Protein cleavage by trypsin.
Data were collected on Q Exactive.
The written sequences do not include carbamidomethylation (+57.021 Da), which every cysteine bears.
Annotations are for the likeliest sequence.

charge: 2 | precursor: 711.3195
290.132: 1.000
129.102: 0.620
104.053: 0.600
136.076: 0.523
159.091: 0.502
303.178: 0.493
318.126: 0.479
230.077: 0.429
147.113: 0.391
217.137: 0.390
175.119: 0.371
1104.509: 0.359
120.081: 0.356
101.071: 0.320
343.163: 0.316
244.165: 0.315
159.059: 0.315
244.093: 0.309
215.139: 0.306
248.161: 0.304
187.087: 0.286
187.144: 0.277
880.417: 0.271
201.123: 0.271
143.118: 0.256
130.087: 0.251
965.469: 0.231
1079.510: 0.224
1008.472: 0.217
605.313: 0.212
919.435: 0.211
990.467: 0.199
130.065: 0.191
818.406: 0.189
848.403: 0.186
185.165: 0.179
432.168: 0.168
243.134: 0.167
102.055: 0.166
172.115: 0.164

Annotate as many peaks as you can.
102.055 [E immonium], 104.053 [M immonium], 129.102 [y1-H2O], 130.087 [y1-NH3], 147.113 [y1], 159.091 [W immonium], 248.161 [y2], 290.132 [a2], 318.126 [b2], 432.168 [b3], 605.313 [y5], 848.403 [y7], 919.435 [y8], 990.467 [y9], 1104.509 [y10]

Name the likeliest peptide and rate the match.
MWNAANELEDTK [fairly high, 90%]

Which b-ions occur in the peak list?
b2 and b3.

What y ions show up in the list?
y1, y2, y5, y7, y8, y9 and y10.

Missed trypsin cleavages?
No.

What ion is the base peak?
m/z 290.132: a2, the first 2 residues (MW), charge 1+, minus CO.